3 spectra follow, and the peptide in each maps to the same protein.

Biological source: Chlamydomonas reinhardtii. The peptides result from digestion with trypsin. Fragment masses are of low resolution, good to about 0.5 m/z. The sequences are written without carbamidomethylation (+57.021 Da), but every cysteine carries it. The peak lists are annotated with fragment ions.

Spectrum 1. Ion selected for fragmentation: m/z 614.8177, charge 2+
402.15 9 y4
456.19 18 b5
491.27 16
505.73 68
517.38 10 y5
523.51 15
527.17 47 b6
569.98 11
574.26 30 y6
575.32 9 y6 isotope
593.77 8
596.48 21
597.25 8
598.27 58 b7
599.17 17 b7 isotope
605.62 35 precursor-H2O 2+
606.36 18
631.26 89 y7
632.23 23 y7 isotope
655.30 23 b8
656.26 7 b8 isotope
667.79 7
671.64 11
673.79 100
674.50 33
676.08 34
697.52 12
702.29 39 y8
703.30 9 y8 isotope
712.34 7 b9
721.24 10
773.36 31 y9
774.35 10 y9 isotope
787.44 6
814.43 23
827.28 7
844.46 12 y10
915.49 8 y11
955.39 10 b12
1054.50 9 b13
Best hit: ALEAAAAGGDGAVR, probability 99%

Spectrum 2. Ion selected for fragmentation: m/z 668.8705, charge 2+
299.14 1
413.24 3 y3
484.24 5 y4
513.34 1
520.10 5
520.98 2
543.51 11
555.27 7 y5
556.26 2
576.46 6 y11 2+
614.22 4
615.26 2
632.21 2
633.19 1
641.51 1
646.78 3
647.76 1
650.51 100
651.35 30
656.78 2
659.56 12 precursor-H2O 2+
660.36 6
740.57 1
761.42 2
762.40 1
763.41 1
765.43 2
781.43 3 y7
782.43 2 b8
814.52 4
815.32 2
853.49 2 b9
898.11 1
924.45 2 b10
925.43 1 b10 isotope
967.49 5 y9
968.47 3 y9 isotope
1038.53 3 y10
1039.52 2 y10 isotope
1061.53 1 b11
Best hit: GQLAGELLAAHTR, probability 99%

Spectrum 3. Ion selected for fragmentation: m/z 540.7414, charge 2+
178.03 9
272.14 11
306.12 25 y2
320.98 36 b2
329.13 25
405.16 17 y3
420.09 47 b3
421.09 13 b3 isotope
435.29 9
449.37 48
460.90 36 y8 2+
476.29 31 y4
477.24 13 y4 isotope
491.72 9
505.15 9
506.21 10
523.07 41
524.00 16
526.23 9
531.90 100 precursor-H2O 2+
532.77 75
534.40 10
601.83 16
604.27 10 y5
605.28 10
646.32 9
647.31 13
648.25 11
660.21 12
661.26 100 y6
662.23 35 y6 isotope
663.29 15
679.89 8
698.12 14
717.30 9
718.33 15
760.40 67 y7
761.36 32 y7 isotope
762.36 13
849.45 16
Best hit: CCVGQAVMR, probability 99%

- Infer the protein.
  Uncharacterized protein (CHLRE_10g425700v5, A0A2K3D9G6).

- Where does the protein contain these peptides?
  GQLAGELLAAHTR (290-302), ALEAAAAGGDGAVR (610-623), CCVGQAVMR (776-784).

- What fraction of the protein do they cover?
  36 of its 873 residues (4%).